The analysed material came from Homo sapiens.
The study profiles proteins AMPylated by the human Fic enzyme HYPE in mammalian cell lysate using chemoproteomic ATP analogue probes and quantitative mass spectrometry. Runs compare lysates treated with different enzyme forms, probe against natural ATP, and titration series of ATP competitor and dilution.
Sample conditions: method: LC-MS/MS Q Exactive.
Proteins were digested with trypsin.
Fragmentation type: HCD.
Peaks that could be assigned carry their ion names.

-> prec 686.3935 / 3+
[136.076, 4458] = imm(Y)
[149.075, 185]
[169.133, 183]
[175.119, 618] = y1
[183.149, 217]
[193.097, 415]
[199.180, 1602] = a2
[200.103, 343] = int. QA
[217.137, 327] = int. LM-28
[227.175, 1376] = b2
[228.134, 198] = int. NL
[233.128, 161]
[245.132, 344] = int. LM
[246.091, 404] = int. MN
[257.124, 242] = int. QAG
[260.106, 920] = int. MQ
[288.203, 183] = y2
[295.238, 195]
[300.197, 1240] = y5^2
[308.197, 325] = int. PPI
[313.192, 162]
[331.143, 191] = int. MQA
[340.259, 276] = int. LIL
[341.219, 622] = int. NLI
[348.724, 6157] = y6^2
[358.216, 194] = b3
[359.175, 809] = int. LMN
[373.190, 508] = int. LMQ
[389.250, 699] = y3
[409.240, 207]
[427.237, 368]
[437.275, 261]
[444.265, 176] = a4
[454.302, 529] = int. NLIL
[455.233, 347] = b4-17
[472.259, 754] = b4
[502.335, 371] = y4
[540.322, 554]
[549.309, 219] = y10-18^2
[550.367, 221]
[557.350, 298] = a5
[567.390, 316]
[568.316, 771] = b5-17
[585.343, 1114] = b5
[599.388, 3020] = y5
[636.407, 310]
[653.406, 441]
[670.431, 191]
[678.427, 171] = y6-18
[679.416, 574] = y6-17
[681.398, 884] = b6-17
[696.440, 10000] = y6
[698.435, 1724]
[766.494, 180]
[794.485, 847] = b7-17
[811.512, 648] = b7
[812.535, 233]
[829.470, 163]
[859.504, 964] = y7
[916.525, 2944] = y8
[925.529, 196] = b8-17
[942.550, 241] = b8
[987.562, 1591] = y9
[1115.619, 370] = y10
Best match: LLMNLILMQAGYPPITIR
Posterior probability: 99%
Modified residues: none
Elemental formula: C95H161N23O23S2
Theoretical neutral mass: 2056.1577 Da
Precursor error: +0.5 ppm
Bonds covered: 15 of 17
Taxon: Homo sapiens
Order taken from the database: none